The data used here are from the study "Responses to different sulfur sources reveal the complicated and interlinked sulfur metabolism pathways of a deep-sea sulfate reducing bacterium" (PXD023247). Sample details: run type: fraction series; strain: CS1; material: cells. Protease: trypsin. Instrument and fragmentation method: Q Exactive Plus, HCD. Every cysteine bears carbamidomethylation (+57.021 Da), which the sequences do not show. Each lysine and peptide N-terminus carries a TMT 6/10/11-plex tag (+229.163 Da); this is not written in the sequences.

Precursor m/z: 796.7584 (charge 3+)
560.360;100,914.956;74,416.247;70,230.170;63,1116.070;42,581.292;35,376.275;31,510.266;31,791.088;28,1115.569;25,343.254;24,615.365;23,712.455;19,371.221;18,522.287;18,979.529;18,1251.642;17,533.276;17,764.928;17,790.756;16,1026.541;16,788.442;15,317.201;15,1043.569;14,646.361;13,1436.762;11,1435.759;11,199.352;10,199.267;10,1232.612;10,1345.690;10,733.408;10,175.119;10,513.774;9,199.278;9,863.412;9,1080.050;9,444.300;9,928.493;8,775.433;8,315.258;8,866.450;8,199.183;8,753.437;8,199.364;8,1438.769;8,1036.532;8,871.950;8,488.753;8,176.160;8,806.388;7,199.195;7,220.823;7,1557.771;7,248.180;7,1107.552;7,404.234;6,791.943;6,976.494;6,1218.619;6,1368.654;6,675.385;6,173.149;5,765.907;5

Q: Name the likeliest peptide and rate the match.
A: SSEICGLNAAIPDRDPSK (99%)

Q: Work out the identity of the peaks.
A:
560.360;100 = y3,914.956;74 = b15(2+),416.247;70 = y5(2+),230.170;63 = intact tag,1116.070;42 = unknown,581.292;35 = unknown,376.275;31 = y1,510.266;31 = unknown,791.088;28 = parent-NH3(3+),1115.569;25 = unknown,343.254;24 = unknown,615.365;23 = unknown,712.455;19 = unknown,371.221;18 = unknown,522.287;18 = y7(2+),979.529;18 = unknown,1251.642;17 = unknown,533.276;17 = b3,764.928;17 = unknown,790.756;16 = parent-H2O(3+),1026.541;16 = y7-NH3,788.442;15 = unknown,317.201;15 = b1,1043.569;14 = y7,646.361;13 = b4,1436.762;11 = unknown,1435.759;11 = unknown,199.352;10 = unknown,199.267;10 = unknown,1232.612;10 = b10,1345.690;10 = b11,733.408;10 = unknown,175.119;10 = unknown,513.774;9 = y7-NH3(2+),199.278;9 = unknown,863.412;9 = b6,1080.050;9 = unknown,444.300;9 = unknown,928.493;8 = y15(2+),775.433;8 = unknown,315.258;8 = unknown,866.450;8 = unknown,199.183;8 = unknown,753.437;8 = unknown,199.364;8 = unknown,1438.769;8 = unknown,1036.532;8 = y17(2+),871.950;8 = y14(2+),488.753;8 = unknown,176.160;8 = unknown,806.388;7 = b5,199.195;7 = unknown,220.823;7 = unknown,1557.771;7 = b13,248.180;7 = unknown,1107.552;7 = unknown,404.234;6 = b2,791.943;6 = y13(2+),976.494;6 = b7,1218.619;6 = unknown,1368.654;6 = unknown,675.385;6 = y4,173.149;5 = unknown,765.907;5 = unknown

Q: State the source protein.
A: Glutamate synthase (DQK91_01375, A0A6P1ZLE9), residues 327 to 344.

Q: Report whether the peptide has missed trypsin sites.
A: 1 missed, following R14.